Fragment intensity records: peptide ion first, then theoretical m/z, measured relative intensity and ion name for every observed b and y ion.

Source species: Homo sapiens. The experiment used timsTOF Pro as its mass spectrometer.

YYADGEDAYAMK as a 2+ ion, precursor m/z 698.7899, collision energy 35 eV
327.134	657	b2
349.190	338	y3
398.171	474	b3
512.254	469	y4
513.198	417	b4
583.291	628	y5
698.318	539	y6
699.262	431	b6
827.360	141	y7
884.382	502	y8
999.409	764	y9
1070.446	999	y10
1233.509	446	y11

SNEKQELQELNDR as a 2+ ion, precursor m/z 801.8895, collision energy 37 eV
202.082	912	b2
331.125	461	b3
404.189	500	y3
459.220	988	b4
517.273	413	y4
587.278	369	b5
646.315	342	y5
716.321	337	b6
774.374	999	y6
829.405	98	b7
887.458	293	y7
1016.501	760	y8
1144.559	49	y9
1199.590	483	b10
1313.633	261	b11

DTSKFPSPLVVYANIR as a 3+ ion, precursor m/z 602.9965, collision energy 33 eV
288.203	144	y2
304.114	128	b3
318.677	108	y5++
382.185	122	b7++
402.246	404	y3
430.711	370	b8++
432.209	157	b4
473.283	266	y4
474.287	257	y8++
487.253	187	b9++
522.814	141	y9++
566.330	107	y10++
579.277	327	b5
636.346	625	y5
676.330	96	b6
688.390	212	y12++
735.415	999	y6
763.362	276	b7
795.954	105	y14++
834.483	413	y7
846.478	119	y15++
947.567	140	y8
973.499	116	b9
1044.620	74	y9
1072.567	91	b10
1131.652	65	y10
1171.636	68	b11

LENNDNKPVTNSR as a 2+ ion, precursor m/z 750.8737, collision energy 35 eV
243.134	206	b2
477.242	497	y4
586.247	999	b5
673.363	532	y6
801.458	487	y7
828.385	492	b7
915.501	377	y8
1030.528	356	y9

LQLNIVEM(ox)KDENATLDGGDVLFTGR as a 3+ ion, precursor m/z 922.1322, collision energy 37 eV
242.150	391	b2
333.188	354	y3
469.277	366	b4
575.299	136	y11++
582.361	484	b5
593.341	782	y5
625.822	453	y12++
681.429	633	b6
692.409	385	y6
757.880	521	b13++
807.436	645	y7
808.403	999	b14++
840.397	571	y16++
864.457	385	y8
904.445	534	y17++
921.479	832	y9
922.459	875	b16++
1036.506	639	y10
1042.484	677	y19++
1086.528	639	b20++
1148.560	546	y21++
1149.590	323	y11
1250.638	521	y12
1262.123	403	y23++
1321.675	329	y13
1514.752	509	b13

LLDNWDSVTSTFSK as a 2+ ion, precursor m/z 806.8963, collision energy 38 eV
227.175	81	b2
234.145	68	y2
342.202	348	b3
381.213	194	y3
456.245	72	b4
482.261	104	y4
569.293	143	y5
642.325	371	b5
670.341	328	y6
757.352	244	b6
769.409	330	y7
844.384	34	b7
856.441	446	y8
943.452	39	b8
971.468	999	y9
1044.500	53	b9
1131.532	77	b10
1157.547	211	y10
1271.590	157	y11
1379.648	7	b12
1386.617	340	y12
1466.680	52	b13
1499.701	34	y13

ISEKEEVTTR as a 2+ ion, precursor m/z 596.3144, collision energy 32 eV
201.123	61	b2
276.167	65	y2
330.166	43	b3
377.214	34	y3
458.261	78	b4
476.283	254	y4
587.304	151	b5
605.325	354	y5
716.346	175	b6
734.368	999	y6
815.415	68	b7
862.463	230	y7
916.462	95	b8
991.505	321	y8
1017.510	14	b9
1078.537	136	y9

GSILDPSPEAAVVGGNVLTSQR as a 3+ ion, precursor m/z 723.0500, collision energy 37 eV
258.145	365	b3
371.229	999	b4
390.210	393	y3
486.256	313	b5
491.257	205	y4
565.320	285	y11++
583.309	361	b6
604.341	658	y5
670.341	193	b7
703.410	369	y6
749.405	325	y15++
792.921	441	y16++
817.453	377	y7
841.447	329	y17++
874.474	538	y8
896.436	116	b9
898.961	726	y18++
931.496	325	y9
1030.564	485	y10
1038.510	241	b11
1129.632	413	y11
1137.579	160	b12
1200.670	301	y12
1271.707	317	y13
1350.690	197	b15
1400.749	160	y14
1584.834	317	y16

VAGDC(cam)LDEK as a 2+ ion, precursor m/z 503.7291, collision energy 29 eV
276.155	104	y2
343.161	203	b4
391.182	314	y3
503.192	63	b5
504.266	309	y4
664.297	84	y5
731.303	145	b7
779.324	38	y6
836.345	999	y7
907.383	700	y8

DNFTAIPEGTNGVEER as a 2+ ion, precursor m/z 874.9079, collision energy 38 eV
230.077	373	b2
304.162	242	y2
377.146	641	b3
433.204	318	y3
478.193	348	b4
549.230	741	b5
589.294	288	y5
662.314	394	b6
861.406	464	y8
990.449	479	y9
1046.479	394	b10
1087.501	999	y10
1200.585	726	y11
1271.623	278	y12

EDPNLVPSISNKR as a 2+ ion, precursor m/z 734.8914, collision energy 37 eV
456.173	999	b4
504.289	743	y4
569.257	628	b5
668.325	634	b6
801.458	628	y7
900.526	455	y8
1013.610	410	y9
1224.706	179	y11

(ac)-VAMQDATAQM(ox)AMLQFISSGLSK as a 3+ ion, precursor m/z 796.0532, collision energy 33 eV
234.145	478	y2
347.229	652	y3
404.250	714	y4
491.282	360	y5
540.308	751	y10++
578.314	924	y6
691.398	633	y7
830.371	739	b8
838.467	999	y8
966.525	484	y9
1079.609	149	y10
1210.650	261	y11
1281.687	428	y12

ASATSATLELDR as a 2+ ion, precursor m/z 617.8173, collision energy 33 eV
331.161	227	b4
403.230	388	y3
532.273	154	y4
590.278	261	b7
645.357	577	y5
746.404	999	y6
817.441	132	y7
904.473	517	y8
1005.521	391	y9
1076.558	255	y10
1163.590	180	y11